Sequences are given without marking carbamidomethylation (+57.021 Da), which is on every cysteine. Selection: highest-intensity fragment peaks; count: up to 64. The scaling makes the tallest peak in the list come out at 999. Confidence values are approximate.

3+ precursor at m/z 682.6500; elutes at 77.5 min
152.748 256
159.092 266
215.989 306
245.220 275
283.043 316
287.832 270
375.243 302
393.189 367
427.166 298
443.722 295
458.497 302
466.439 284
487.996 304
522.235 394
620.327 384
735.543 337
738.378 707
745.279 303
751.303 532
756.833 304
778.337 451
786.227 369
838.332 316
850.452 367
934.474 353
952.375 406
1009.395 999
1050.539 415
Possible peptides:
* SDTVVHVWIGGGSNDEMSR 0.90
Formula: C85H132N26O31S; Monoisotopic mass: 2044.9273 Da; Precursor mass error: +0.4 ppm; Matched intensity: 38%; Bond coverage: 7 of 18; Protein match: Beta-hexosaminidase (HEXB, A0A671W1G9); Measured neutral mass: 2044.928 Da; Order not fixed by the main ion series: S1-V7, W8-I9, N14-D15, M17-R19
Assigned peaks: [(1009.395, "y10"), (738.378, "b7"), (751.303, "y6"), (952.375, "y9"), (522.235, "y4"), (393.189, "y3"), (838.332, "y7"), (159.092, "imm W")]

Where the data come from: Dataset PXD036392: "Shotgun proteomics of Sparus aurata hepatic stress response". Material from Sparus aurata was analysed. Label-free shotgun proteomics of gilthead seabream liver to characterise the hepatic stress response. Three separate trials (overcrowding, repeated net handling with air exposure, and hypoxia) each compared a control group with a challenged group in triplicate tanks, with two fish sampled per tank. Protease: trypsin. Run on Q Exactive.